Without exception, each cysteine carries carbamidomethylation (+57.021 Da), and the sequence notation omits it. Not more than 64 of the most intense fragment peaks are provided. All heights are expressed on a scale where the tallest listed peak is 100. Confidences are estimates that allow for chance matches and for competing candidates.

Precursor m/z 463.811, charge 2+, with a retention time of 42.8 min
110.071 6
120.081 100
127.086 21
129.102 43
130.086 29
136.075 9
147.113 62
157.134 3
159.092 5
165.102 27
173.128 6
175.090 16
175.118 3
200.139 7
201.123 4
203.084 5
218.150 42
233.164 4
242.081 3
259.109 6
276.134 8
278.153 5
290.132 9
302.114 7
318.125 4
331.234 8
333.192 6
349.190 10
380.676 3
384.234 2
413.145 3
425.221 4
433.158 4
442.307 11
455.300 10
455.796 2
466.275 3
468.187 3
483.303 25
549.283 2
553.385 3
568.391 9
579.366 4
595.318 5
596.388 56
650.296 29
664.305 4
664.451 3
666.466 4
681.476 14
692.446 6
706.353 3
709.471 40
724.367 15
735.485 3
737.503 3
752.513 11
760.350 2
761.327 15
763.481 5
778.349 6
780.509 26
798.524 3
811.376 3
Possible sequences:
* [Carbamyl]-RALVILAK [moderate]
Peak annotations:
- y1-H2O, 129.102
- y1-NH3, 130.086
- y1, 147.113
- y2-H2O, 200.139
- y2-NH3, 201.123
- y2, 218.150
- y3, 331.234
- b3, 384.234
- p-NH3++, 455.300
- b4-NH3, 466.275
- b4, 483.303
- a5, 568.391
- b5-NH3, 579.366
- b5, 596.388
- a6, 681.476
- b6-NH3, 692.446
- b6, 709.471
- a7, 752.513
- b7-NH3, 763.481
- b7, 780.509

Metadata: The study covers Homo sapiens and Mus musculus. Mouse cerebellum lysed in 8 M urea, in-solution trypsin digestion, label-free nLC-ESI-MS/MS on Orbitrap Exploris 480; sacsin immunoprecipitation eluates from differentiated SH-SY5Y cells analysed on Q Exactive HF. Sample details: strain: C57BL/6; material: cerebellum; genotype: Sacs knockout; extract: whole tissue lysate (8 M urea); method: Orbitrap Exploris 480. The proteins underwent trypsin digestion. The data were collected using HCD fragmentation.